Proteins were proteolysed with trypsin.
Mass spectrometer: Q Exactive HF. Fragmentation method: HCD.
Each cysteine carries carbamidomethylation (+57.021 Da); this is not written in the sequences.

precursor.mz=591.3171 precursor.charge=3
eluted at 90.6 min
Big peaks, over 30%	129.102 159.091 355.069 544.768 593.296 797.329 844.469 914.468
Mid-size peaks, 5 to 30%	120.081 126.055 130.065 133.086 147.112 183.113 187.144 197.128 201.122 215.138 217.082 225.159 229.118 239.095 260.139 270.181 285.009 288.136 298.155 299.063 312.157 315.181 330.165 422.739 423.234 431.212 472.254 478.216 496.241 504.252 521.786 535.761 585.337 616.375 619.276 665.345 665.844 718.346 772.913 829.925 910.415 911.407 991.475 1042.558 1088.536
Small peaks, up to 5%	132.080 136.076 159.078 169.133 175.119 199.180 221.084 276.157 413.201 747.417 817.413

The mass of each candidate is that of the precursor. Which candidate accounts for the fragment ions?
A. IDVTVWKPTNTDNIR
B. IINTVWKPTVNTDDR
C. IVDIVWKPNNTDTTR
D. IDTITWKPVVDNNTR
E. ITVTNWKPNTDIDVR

The answer is D, IDTITWKPVVDNNTR. Looking at matched b and y ions, we get 3 for A, 3 for B, 3 for C, 12 for D and 3 for E.

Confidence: 99%
Labelled peaks:
159.091 imm W
175.119 y1
201.122 a2
229.118 b2
312.157 b3-H2O
330.165 b3
431.212 internal DTIT
504.252 y4
521.786 y9^2
619.276 y5
665.345 y11^2
665.844 y11^2 iso1
718.346 y6
817.413 y7
829.925 y14^2
914.468 y8
1042.558 y9